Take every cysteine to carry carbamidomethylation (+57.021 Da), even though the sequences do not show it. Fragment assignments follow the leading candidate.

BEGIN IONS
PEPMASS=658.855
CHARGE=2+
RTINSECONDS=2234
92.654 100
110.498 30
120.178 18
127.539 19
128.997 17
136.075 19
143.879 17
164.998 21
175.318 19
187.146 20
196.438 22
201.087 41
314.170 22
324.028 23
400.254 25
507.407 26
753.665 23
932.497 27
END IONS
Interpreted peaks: y4 (400.254), y10 (932.497), b2 (201.087), b3 (314.170)
Peptide call: AELASTSVSAGPVK, 90%
Mods: none | From protein: Uncharacterized protein (A0A671U6I0) | Measured neutral mass: 1315.695 Da | Order taken from the database: A1-E2, S5-A10, G11-K14

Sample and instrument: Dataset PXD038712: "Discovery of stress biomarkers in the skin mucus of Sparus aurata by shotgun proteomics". Derived from Sparus aurata. Experimental condition: material: skin mucus; treatment: hypoxia. enzyme=trypsin. What were the spectra measured on? Q Exactive.